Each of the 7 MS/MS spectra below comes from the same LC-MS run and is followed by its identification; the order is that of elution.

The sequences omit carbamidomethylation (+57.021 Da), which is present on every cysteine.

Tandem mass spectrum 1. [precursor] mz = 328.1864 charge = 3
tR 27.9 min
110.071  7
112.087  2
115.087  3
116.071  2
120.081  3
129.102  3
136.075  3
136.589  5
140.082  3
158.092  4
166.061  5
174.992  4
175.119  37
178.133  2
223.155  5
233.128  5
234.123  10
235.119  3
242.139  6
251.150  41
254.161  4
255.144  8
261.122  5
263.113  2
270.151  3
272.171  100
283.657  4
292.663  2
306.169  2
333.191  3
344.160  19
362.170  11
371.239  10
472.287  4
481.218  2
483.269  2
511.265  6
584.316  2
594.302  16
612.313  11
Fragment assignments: y1 = 175.12, y2 = 272.17, y2(2+) = 136.59, y3 = 371.24, y4 = 472.29, b2 = 251.15, b4 = 511.27, b5 = 612.31, y1-17 = 158.09, y2-18 = 254.16, y2-17 = 255.14, b5-18 = 594.30, a2 = 223.16, a4 = 483.27, a5 = 584.32, internal PY-28 = 233.13, internal HP = 235.12, internal PY = 261.12, internal PYT-18 = 344.16, internal PYT = 362.17, imm(H) = 110.07, imm(R-17) = 112.09, imm(Y) = 136.08
Ranking: {"LHPYTVPR": "99%"}
Precursor mass error: -2.3 ppm
Intensity explained: 84%

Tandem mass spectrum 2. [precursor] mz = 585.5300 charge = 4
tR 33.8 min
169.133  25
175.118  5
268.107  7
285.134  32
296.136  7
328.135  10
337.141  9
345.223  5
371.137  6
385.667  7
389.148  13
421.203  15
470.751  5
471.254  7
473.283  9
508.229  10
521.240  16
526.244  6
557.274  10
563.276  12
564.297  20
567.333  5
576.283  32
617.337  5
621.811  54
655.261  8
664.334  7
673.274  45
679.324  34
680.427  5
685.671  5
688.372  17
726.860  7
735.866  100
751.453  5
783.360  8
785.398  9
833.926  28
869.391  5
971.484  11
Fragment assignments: y1 = 175.12, y3 = 345.22, y5 = 473.28, y7 = 617.34, y8 = 688.37, y11 = 971.48, y12(2+) = 564.30, y13(2+) = 621.81, y14(2+) = 679.32, y15(2+) = 735.87, y16(2+) = 785.40, y17(2+) = 833.93, y21(3+) = 685.67, b2 = 285.13, b5 = 526.24, b6 = 673.27, b6(2+) = 337.14, b7(2+) = 385.67, b8 = 869.39, y15-18(2+) = 726.86, b5-18 = 508.23, b6-18 = 655.26, b6-18(2+) = 328.14, internal PGSM[Oxidation] = 389.15
Ranking: {"FHPGSM[Oxidation]PVIDDRPADAGSGAGLR": "90%"}
Precursor mass error: -9.2 ppm
Intensity explained: 72%

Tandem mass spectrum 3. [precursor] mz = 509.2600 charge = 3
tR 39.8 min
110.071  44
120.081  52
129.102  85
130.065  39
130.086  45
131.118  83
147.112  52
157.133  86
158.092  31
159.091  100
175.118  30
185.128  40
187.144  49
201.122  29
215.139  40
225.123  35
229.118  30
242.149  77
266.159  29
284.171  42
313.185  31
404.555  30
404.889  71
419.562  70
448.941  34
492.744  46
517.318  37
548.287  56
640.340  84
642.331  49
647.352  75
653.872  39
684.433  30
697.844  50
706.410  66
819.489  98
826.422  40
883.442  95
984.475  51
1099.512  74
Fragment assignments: y1 = 147.11, y2 = 284.17, y5 = 640.34, y6 = 826.42, y7 = 883.44, y8 = 984.48, y8(2+) = 492.74, y9 = 1099.51, b2 = 242.15, b3 = 313.19, y1-18 = 129.10, y1-17 = 130.09, y2-18 = 266.16, y12-17(2+) = 697.84, b2-17 = 225.12, internal AL-28 = 157.13, internal AL = 185.13, internal LD-28 = 201.12, internal LD = 229.12, imm(H) = 110.07, imm(W) = 159.09
Ranking: {"LQALDTGWNELHK as its M+1 isotope": "90%"}
Intensity explained: 54%

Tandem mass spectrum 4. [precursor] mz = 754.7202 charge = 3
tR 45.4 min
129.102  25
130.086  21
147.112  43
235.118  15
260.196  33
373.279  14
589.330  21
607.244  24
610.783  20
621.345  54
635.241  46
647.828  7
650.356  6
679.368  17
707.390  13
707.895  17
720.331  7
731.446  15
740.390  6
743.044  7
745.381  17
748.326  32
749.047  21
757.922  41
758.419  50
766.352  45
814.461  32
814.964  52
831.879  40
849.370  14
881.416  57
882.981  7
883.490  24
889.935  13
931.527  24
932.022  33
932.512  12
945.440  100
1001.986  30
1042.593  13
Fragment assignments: y1 = 147.11, y2 = 260.20, y3 = 373.28, y6 = 731.45, y9 = 1042.59, y12(2+) = 707.39, y13(2+) = 757.92, y14(2+) = 814.46, y15(2+) = 882.98, y16(2+) = 931.53, y17(3+) = 650.36, y18(3+) = 679.37, b6 = 635.24, b7 = 748.33, b8 = 849.37, b11(2+) = 610.78, b14(2+) = 766.35, b15(2+) = 831.88, b16(2+) = 881.42, b17(2+) = 945.44, b18(2+) = 1001.99, y1-18 = 129.10, y1-17 = 130.09, a6 = 607.24, a7 = 720.33, precursor-17(3+) = 749.05, internal PH = 235.12, y12(2+) isotope = 707.90, y13(2+) isotope = 758.42, y14(2+) isotope = 814.96, y16(2+) isotope = 932.02
Ranking: {"[Gln->pyro-Glu]-QDSSPHLTSQRPVDMVQLLK": "99%"}
Precursor mass error: -3.8 ppm
Intensity explained: 85%

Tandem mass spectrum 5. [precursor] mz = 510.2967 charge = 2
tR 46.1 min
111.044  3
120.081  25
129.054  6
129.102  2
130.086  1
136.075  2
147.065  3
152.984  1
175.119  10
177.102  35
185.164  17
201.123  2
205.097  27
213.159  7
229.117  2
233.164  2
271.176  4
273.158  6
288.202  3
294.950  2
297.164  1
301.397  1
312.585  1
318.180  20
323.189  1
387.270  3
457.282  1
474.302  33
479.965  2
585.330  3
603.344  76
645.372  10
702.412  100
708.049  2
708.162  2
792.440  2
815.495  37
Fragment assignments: y1 = 175.12, y2 = 288.20, y3 = 387.27, y4 = 474.30, y5 = 603.34, y6 = 702.41, y7 = 815.50, b2 = 205.10, b3 = 318.18, y2-17 = 271.18, y5-18 = 585.33, a2 = 177.10, internal IV-28 = 185.16, internal VE-28 = 201.12, internal IV = 213.16, internal VE = 229.12, imm(F) = 120.08
Ranking: {"GFIVESVLR": "99%"}
Precursor mass error: -2.2 ppm
Intensity explained: 88%

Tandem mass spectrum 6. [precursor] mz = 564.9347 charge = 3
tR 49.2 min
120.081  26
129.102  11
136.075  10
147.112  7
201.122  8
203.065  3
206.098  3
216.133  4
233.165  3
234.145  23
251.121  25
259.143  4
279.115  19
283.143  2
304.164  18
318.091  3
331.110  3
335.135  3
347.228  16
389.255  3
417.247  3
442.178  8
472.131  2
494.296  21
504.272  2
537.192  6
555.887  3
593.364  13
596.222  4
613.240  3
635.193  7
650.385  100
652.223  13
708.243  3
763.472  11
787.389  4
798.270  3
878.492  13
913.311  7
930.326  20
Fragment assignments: y1 = 147.11, y2 = 234.15, y3 = 347.23, y4 = 494.30, y5 = 593.36, y6 = 650.39, y7 = 763.47, y8 = 878.49, b2 = 279.12, b3 = 442.18, b5 = 613.24, b8 = 930.33, y1-18 = 129.10, y2-18 = 216.13, b5-17 = 596.22, b7-17 = 798.27, a2 = 251.12, internal LS = 201.12, internal SD = 203.07, internal GVF = 304.16, internal SDD = 318.09, internal YGN = 335.14, internal IGVF = 417.25, imm(F) = 120.08, imm(Y) = 136.08
Ranking: {"MFYGNSDDIGVFLSK": "99%"}
Precursor mass error: -2.5 ppm
Intensity explained: 85%

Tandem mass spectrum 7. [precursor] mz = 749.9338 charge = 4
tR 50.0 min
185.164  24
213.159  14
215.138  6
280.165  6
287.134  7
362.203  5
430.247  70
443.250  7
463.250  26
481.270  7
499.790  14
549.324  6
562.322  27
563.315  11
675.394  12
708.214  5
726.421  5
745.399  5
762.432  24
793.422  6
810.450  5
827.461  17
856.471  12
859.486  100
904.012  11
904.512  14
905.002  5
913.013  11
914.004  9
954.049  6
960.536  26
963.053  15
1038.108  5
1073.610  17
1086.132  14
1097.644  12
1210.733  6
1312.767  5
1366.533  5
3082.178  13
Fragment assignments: y3 = 362.20, y4 = 463.25, y5 = 562.32, y6 = 675.39, y7 = 762.43, y8 = 859.49, y8(2+) = 430.25, y9 = 960.54, y10 = 1073.61, b2 = 213.16, b7 = 726.42, b8 = 827.46, b16(2+) = 856.47, b17(2+) = 913.01, y7-17 = 745.40, b5-18 = 481.27, b17-18(2+) = 904.01, b17-17(2+) = 904.51, b18-17(2+) = 954.05, a2 = 185.16, internal LT = 215.14, internal TQG = 287.13
Ranking: {"VLTQGINTPPVLVHNQLVLTPSIVTTNK": "90%"}
Precursor mass error: -0.3 ppm
Intensity explained: 75%

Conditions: Species: Homo sapiens. The protease here was trypsin. Fragmentation | HCD.